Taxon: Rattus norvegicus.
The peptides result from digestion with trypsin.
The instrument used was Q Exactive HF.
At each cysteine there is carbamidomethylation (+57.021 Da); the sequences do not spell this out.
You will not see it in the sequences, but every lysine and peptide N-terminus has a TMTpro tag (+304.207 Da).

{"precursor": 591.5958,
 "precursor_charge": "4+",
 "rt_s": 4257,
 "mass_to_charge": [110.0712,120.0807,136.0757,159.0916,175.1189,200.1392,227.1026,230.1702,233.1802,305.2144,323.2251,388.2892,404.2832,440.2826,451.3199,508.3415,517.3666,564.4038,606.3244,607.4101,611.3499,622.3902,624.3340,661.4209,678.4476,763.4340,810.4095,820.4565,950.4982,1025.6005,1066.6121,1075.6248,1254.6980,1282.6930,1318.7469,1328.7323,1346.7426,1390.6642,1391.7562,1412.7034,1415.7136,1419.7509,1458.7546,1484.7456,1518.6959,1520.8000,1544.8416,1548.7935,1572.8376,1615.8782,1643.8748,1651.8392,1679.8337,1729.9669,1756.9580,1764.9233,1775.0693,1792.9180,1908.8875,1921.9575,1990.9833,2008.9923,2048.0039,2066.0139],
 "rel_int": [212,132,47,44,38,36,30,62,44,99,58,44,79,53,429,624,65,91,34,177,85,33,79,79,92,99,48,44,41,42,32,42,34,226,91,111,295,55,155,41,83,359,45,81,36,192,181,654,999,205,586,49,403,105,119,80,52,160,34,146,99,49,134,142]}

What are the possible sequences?
VLMDGVRPSSPEALVGK
Estimated confidence: very strong, 99%

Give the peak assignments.
451.3199 [y1] | 508.3415 [y2] | 607.4101 [y3] | 404.2832 [b1] | 517.3666 [b2] | 763.4340 [b4] | 820.4565 [b5] | 1075.6248 [b7] | 1346.7426 [b10] | 1572.8376 [b12] | 1643.8748 [b13] | 1756.9580 [b14] | 1328.7323 [b10-H2O] | 1318.7469 [a10] | 1544.8416 [a12] | 1615.8782 [a13] | 227.1026 [int PE] | 305.2144 [intact tag]